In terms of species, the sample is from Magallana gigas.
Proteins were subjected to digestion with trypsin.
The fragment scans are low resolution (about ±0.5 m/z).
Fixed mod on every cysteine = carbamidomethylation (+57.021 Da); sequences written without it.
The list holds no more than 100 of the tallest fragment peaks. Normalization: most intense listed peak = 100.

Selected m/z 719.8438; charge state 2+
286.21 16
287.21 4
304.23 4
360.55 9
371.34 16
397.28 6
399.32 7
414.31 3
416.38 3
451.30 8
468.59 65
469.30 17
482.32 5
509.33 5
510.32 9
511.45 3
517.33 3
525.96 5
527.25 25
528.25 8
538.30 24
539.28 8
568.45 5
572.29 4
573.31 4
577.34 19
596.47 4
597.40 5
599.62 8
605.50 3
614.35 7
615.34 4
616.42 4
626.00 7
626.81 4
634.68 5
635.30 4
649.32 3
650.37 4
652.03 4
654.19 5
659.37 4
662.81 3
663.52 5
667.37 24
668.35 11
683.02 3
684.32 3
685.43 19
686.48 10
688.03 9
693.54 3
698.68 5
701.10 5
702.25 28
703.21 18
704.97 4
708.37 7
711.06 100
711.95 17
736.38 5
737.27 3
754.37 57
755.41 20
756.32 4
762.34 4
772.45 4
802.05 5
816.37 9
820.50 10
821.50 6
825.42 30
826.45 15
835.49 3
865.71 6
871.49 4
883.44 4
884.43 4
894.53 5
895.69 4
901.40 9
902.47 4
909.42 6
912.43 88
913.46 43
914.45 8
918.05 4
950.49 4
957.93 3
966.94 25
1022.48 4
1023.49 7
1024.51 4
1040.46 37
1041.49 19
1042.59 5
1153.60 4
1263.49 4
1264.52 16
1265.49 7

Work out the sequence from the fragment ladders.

From precursor m/z 719.8438 and charge 2+, the neutral mass comes to 1437.673 Da.

y-ion series, C-terminus onward, starting at 19.018 (water plus a proton):
y2 304.23: +285.21 = tentatively E + R, or V + W, order unknown
y3 451.30: +147.07 = F
y4 538.30: +87.00 = S
y5 667.37: +129.07 = E
y6 754.37: +87.00 = S
y7 825.42: +71.05 = A
y8 912.43: +87.01 = S
y9 1040.46: +128.03 = K/Q
y10 1153.60: +113.14 = L/I
Remaining mass between the last y ion and MH+: 285.08 = tentatively E + R, or V + W, order unknown

b fragments, read from the N-terminus, starting with one proton (1.007):
b ion 286.21: +285.20 = tentatively E + R, or V + W, order unknown
b ion 399.32: +113.11 = L/I
b ion 527.25: +127.93 = K/Q
b ion 614.35: +87.10 = S
b ion 685.43: +71.08 = A
b ion 772.45: +87.02 = S
b ion 901.40: +128.95 = E
b ion 1264.52: +363.12 = a gap (residues unknown)
End of the b ladder to MH+ - H2O: 156.15 = R

From b 1264.52, y 304.23 and the neutral mass: 129.06 = E

Combined: (285.20 Da)L(K/Q)SASESFER. These steps give only the mass of each gap. L = Leu or Ile.

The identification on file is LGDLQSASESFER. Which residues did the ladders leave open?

- LGD: calculated 285.132, observed 285.20
The whole peptide comes to 1437.674 Da, against 1437.673 measured.

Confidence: almost certain, 99%
Fragment assignments:
| m/z | ion |
|---|---|
| 286.21 | b3 |
| 304.23 | y2 |
| 371.34 | a4 |
| 399.32 | b4 |
| 451.30 | y3 |
| 509.33 | b5-H2O |
| 510.32 | b5-NH3 |
| 511.45 | b5-NH3 iso1 |
| 527.25 | b5 |
| 528.25 | b5 iso1 |
| 538.30 | y4 |
| 539.28 | y4 iso1 |
| 577.34 | y10^2+ |
| 597.40 | b6-NH3 |
| 614.35 | b6 |
| 649.32 | y5-H2O |
| 650.37 | y5-NH3 |
| 667.37 | y5 |
| 685.43 | b7 |
| 686.48 | b7 iso1 |
| 711.06 | prec-H2O^2+ |
| 736.38 | y6-H2O |
| 754.37 | y6 |
| 772.45 | b8 |
| 825.42 | y7 |
| 826.45 | y7 iso1 |
| 883.44 | b9-H2O |
| 894.53 | y8-H2O |
| 901.40 | b9 |
| 902.47 | b9 iso1 |
| 912.43 | y8 |
| 913.46 | y8 iso1 |
| 1022.48 | y9-H2O |
| 1023.49 | y9-NH3 |
| 1024.51 | y9-NH3 iso1 |
| 1040.46 | y9 |
| 1041.49 | y9 iso1 |
| 1153.60 | y10 |
| 1264.52 | b12 |
| 1265.49 | b12 iso1 |